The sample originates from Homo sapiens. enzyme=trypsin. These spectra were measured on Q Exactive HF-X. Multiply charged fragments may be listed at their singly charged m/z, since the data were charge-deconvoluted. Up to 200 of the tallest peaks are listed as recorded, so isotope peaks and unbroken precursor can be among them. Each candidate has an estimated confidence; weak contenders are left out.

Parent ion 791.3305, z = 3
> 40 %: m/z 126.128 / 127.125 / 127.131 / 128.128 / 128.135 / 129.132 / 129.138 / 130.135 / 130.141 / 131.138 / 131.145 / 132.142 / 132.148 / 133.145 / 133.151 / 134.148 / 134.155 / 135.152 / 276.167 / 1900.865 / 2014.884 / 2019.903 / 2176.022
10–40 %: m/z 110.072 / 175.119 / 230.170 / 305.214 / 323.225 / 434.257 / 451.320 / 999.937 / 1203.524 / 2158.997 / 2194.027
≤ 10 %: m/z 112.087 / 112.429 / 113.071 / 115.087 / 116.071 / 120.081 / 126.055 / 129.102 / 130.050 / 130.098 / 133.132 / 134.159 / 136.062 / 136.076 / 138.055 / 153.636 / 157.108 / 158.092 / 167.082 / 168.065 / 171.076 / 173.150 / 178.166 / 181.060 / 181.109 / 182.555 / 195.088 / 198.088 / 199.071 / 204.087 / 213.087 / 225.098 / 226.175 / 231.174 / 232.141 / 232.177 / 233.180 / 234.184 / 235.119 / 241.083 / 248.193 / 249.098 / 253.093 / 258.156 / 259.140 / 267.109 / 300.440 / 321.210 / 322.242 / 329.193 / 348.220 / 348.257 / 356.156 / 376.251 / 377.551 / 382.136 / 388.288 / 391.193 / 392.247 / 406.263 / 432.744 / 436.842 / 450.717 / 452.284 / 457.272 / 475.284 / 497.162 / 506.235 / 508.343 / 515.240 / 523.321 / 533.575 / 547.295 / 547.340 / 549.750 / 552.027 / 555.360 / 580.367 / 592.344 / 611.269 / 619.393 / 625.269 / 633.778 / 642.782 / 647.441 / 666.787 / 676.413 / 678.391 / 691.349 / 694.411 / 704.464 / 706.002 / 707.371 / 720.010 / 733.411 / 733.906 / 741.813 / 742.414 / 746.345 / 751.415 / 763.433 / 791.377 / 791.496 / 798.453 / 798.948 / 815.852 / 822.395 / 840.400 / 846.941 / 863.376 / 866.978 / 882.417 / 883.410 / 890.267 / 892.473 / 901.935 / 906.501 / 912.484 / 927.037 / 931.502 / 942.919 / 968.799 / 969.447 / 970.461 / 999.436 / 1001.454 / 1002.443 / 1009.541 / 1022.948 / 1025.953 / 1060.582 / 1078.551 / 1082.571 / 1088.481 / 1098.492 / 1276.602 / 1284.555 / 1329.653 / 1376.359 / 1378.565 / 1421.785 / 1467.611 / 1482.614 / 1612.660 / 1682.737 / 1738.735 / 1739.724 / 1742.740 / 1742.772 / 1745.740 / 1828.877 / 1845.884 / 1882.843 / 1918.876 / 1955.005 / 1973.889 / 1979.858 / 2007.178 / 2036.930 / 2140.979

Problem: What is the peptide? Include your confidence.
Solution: (tmtpro)-ELFS(ph)EGES(ph)EHSERDTR
How sure: 0.99
Other possibilities: none in contention

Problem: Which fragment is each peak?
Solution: 276.167 (y2) | 127.131 (tag reporter) | 129.132 (tag reporter) | 135.152 (tag reporter) | 131.145 (tag reporter) | 127.125 (tag reporter) | 128.135 (tag reporter) | 134.148 (tag reporter) | 131.138 (tag reporter) | 134.155 (tag reporter) | 126.128 (tag reporter) | 133.145 (tag reporter) | 132.148 (tag reporter) | 128.128 (tag reporter) | 130.135 (tag reporter) | 130.141 (tag reporter) | 132.142 (tag reporter) | 133.151 (tag reporter) | 129.138 (tag reporter) | 110.072 (imm H) | 175.119 (y1) | 305.214 (tag ion) | 434.257 (b1) | 547.340 (b2) | 642.782 (y11-H3PO4^2) | 450.717 (y7^2) | 892.473 (b5-H3PO4) | 112.087 (imm R-NH3) | 120.081 (imm F) | 391.193 (y3) | 158.092 (y1-NH3) | 549.750 (y9-H3PO4^2) | 259.140 (y2-NH3) | 746.345 (y6-NH3) | 694.411 (b3) | 515.240 (y8^2) | 258.156 (y2-H2O) | 157.108 (y1-H2O) | 506.235 (y8-H2O^2) | 134.159 (tag reporter) | 1098.492 (y9-H3PO4) | 763.433 (b4-H3PO4) | 406.263 (a1) | 547.295 (y4) | 883.410 (y7-NH3) | 882.417 (y7-H2O) | 1284.555 (y11-H3PO4)

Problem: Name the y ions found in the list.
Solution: y1, y2, y3, y4, y7 and y8.

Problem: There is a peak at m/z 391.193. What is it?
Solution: m/z 391.193: y3, the last 3 residues (DTR), charge 1+.

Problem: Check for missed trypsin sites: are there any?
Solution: 1, on the C-terminal side of R13.

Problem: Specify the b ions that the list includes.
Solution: b1, b2 and b3.